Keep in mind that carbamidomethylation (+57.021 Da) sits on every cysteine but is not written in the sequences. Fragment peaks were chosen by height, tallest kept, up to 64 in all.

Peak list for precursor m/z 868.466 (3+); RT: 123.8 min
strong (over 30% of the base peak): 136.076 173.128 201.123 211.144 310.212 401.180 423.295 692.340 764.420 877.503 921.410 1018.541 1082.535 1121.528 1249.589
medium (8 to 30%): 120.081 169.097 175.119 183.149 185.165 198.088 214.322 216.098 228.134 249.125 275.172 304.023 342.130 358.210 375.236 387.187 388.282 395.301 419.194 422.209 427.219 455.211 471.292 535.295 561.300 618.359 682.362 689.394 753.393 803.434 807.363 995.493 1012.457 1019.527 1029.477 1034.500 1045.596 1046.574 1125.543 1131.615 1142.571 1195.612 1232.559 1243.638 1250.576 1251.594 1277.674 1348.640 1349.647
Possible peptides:
1) PIVIPEDIPAYSLLSQNAFIM[Oxidation]GAK [99%]
Modified residues: oxidation on M21 | Chemical formula: C120H191N27O35S | Share of listed intensity explained: 51% | Bonds covered: 14 of 23 | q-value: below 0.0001 | Stretches of unproven order: P1-I2, P5-D7, P9-A10, Y11-L13, Q16-N17, G22-K24
Explained peaks: imm F (120.08), imm Y (136.08), a_2 (183.15), y_2-NH3 (201.12), b_2 (211.14), y_3 (275.17), b_3 (310.21), int PED (342.13), y_4-CH4SO (358.21), a_4 (395.30), int SQNA (401.18), int PAYS (419.19), y_4 (422.21), b_4 (423.30), int IPED (455.21), y_5-CH4SO (471.29), y_5 (535.30), y_6-CH4SO (618.36), y_6 (682.36), y_7-CH4SO (689.39), y_7 (753.39), b_7 (764.42), b_8 (877.50), y_9 (995.49), b_10 (1045.60), y_10 (1082.54), y_11-CH4SO (1131.62), y_11 (1195.61), b_12-H2O (1277.67)

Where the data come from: The sample originates from Helicobacter cinaedi CCUG 18818 = ATCC BAA-847. Experimental condition: strain: ATCC BAA-847. Protein cleavage by trypsin. Analysis was carried out on Q Exactive HF.